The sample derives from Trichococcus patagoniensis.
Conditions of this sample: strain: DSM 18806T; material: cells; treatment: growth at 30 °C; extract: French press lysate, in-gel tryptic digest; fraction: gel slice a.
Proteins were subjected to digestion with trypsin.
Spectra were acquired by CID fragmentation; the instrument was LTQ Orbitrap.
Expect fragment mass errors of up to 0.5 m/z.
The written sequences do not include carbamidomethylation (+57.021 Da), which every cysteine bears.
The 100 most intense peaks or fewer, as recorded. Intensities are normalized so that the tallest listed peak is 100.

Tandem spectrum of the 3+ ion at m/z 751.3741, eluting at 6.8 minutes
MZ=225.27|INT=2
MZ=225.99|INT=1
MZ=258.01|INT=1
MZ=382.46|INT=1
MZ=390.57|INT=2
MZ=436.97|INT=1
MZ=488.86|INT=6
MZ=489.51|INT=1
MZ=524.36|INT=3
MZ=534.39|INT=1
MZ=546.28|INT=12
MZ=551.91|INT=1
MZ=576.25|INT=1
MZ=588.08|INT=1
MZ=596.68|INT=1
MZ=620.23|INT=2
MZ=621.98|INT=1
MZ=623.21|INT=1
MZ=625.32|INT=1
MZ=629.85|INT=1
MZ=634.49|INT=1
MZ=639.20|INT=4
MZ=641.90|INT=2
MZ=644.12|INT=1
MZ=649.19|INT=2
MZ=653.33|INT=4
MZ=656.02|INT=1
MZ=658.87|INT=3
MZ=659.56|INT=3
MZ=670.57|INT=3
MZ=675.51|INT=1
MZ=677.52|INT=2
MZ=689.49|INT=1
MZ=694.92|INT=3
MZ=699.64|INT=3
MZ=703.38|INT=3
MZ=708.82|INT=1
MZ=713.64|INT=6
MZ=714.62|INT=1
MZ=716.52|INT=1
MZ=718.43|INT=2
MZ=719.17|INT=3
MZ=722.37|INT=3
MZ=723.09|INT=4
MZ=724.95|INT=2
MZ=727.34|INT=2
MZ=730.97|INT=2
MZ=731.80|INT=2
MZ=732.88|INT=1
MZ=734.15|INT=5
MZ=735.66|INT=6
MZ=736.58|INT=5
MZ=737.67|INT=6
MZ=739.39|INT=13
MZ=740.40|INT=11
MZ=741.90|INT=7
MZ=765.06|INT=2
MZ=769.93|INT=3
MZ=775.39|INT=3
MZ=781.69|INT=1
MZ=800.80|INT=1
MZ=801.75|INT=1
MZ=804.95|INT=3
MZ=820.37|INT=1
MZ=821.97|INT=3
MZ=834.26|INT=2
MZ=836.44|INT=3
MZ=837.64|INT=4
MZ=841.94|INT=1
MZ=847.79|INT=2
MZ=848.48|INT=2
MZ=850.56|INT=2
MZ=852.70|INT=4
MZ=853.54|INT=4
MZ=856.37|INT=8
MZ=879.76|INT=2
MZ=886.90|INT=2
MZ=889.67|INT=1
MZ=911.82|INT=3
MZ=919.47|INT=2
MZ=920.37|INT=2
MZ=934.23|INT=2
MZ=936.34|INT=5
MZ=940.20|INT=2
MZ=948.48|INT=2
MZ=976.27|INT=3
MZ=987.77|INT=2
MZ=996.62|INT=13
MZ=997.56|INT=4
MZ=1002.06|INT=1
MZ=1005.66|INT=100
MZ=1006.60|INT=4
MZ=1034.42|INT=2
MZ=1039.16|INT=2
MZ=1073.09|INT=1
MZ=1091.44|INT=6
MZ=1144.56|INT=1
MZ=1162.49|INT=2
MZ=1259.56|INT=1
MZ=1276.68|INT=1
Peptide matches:
#1 NKPSNPSPNPKN(+0.98)GSENKGQTR	very strong
Molecular formula: C91H150N32O35
Monoisotopic mass: 2251.0941 Da
Error: +2.8 ppm
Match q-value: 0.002
Protein match: Translation initiation factor IF-2 (infB, A0A2T5IKA0)
Location: 102-122
Neutral mass: 2251.100 Da
Assignments:
703.38	y6
488.86	y9^2
1091.44	y10
546.28	y10^2
856.37	y16^2
1005.66	y19^2
936.34	b9
775.39	b15^2
996.62	y19-H2O^2